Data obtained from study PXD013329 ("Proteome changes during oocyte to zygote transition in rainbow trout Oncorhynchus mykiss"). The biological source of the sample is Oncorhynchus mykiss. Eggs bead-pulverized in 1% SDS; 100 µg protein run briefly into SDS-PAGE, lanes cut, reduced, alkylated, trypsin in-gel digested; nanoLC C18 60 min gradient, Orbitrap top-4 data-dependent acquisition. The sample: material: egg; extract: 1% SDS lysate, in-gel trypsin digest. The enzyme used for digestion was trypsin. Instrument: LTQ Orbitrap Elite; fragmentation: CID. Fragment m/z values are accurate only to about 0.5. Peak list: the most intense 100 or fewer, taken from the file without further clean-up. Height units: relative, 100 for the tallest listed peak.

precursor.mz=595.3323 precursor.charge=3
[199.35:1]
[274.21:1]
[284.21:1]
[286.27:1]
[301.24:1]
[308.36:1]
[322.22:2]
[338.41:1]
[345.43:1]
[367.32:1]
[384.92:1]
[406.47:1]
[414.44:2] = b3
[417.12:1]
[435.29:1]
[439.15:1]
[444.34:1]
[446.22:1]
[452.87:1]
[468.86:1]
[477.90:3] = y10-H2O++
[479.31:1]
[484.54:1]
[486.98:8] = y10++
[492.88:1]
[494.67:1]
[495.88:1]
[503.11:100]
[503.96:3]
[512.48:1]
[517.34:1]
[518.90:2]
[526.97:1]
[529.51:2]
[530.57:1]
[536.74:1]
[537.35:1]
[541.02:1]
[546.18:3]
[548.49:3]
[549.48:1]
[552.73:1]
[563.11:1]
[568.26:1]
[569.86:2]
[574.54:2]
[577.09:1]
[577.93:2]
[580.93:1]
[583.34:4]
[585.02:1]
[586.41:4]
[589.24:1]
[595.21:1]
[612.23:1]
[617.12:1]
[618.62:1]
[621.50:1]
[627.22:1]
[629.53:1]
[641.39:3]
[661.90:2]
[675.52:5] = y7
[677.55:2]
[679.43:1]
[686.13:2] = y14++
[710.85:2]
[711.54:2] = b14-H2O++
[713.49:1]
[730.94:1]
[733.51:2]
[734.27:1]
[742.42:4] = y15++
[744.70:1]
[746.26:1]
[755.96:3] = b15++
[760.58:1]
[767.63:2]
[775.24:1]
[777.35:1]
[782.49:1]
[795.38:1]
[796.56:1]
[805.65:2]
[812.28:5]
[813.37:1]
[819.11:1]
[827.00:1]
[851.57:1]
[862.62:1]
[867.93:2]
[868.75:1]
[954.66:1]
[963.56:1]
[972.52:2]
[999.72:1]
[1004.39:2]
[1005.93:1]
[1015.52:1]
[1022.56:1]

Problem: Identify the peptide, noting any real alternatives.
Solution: NWILDAVPSIGSSVAVR [98%]

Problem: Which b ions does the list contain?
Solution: b3 and b15.